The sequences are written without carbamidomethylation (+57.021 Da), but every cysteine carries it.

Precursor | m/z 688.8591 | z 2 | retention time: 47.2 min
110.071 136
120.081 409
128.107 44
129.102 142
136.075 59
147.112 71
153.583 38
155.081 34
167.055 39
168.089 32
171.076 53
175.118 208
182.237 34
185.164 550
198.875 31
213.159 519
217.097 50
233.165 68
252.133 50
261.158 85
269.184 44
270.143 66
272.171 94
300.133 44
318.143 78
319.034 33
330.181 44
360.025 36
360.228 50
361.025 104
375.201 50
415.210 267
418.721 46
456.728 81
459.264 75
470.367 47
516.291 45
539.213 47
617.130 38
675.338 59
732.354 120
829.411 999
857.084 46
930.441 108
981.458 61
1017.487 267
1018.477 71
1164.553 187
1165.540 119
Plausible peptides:
1. VLFSTPGSENAVR, probability 99%
Elemental formula: C60H97N17O20 | Bonds covered: 7 of 12 | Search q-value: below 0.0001 | Protein match: Molybdenum cofactor biosynthesis protein B (moaB, A0A0K2GB33) | Protein positions: 138-150 | Observed mass: 1375.704 Da | Residues the ladder does not order: V1-L2, S4-T5, S8-E9, N10-V12
Annotated peaks: 175.118 [y1] | 459.264 [y4] | 675.338 [y6] | 732.354 [y7] | 829.411 [y8] | 415.210 [y8^2+] | 1017.487 [y10] | 1164.553 [y11] | 213.159 [b2] | 360.228 [b3] | 456.728 [y9-H2O^2+] | 185.164 [a2] | 155.081 [PG internal] | 233.165 [LF-CO internal] | 261.158 [LF internal] | 120.081 [F immonium]

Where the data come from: Sample organism: Nitrospira moscoviensis. Sample details: run type: fraction series; strain: M-1; genome: NZ_CP011801.1; material: cells; medium: NOB mineral salts medium with nitrite; setting: membrane bioreactor, steady state; extract: soluble protein fraction, high pH reversed-phase fractionated; fraction: high pH fraction 6. The digest was prepared with trypsin. Instrument | Q Exactive.